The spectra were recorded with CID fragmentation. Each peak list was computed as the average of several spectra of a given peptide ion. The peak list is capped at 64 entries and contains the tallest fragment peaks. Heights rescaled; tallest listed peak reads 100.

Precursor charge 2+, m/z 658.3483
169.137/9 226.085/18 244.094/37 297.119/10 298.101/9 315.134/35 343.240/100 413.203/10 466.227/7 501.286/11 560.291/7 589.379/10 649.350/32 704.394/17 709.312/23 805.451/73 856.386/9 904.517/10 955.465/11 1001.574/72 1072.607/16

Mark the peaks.
y3 343.240, y5 589.379, y6 704.394, y7 805.451, y8 904.517, y9 1001.574, y9 2+ 501.286, y10 1072.607, b2 244.094, b3 315.134, b2-H2O 226.085, b3-H2O 297.119, b3-NH3 298.101, b7-H2O 709.312, b8-H2O 856.386, b9-H2O 955.465, p-H2O 2+ 649.350, PVTD internal 413.203

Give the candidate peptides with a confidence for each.
QDAPVTDFVPVK
ID confidence: very high

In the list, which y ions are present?
y3, y5, y6, y7, y8, y9 and y10.

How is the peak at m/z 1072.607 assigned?
At m/z 1072.607 the ion is y10, which denotes the last 10 residues (APVTDFVPVK), charge 1+.

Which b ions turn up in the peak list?
b2 and b3.